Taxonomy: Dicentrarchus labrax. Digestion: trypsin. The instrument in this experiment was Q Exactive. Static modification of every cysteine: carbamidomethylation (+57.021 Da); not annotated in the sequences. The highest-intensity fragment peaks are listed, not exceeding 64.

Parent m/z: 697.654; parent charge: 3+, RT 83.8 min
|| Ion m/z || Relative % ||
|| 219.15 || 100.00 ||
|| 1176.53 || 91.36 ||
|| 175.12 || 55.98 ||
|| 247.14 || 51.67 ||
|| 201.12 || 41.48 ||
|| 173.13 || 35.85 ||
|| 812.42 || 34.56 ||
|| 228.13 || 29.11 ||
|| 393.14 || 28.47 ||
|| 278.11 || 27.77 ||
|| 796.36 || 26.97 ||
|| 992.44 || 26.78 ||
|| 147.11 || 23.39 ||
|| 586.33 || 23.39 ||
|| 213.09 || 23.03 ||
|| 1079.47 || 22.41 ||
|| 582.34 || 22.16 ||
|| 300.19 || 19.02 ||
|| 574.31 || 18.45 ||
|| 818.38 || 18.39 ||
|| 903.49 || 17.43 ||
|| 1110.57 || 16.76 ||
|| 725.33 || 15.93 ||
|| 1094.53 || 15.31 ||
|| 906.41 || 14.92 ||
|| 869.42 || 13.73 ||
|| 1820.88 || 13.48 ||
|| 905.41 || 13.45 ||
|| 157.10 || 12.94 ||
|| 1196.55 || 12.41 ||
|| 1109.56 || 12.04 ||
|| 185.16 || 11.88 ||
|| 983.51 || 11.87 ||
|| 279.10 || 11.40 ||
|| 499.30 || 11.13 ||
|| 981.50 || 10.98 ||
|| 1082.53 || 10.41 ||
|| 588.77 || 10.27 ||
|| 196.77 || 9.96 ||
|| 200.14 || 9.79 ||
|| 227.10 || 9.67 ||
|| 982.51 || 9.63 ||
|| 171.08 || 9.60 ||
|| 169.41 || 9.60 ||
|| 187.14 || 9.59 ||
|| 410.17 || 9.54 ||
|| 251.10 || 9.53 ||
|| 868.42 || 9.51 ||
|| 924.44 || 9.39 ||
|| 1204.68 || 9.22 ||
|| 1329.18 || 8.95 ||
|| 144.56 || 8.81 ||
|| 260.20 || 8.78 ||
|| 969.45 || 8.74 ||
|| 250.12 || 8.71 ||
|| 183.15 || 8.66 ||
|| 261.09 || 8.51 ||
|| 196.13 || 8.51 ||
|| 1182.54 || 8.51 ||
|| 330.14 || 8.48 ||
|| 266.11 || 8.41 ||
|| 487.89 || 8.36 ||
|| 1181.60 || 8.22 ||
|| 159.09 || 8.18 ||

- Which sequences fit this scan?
  FVINYDYPSSSEDYVHR
Certainty: 0.99
Next best: none

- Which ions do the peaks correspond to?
  175.12 -> y1+; 574.31 -> y4+; 818.38 -> y6+; 905.41 -> y7+; 992.44 -> y8+; 1079.47 -> y9+; 1176.53 -> y10+; 588.77 -> y10++; 247.14 -> b2+; 219.15 -> a2+; 393.14 -> int(NYD); 906.41 -> y7+ isotope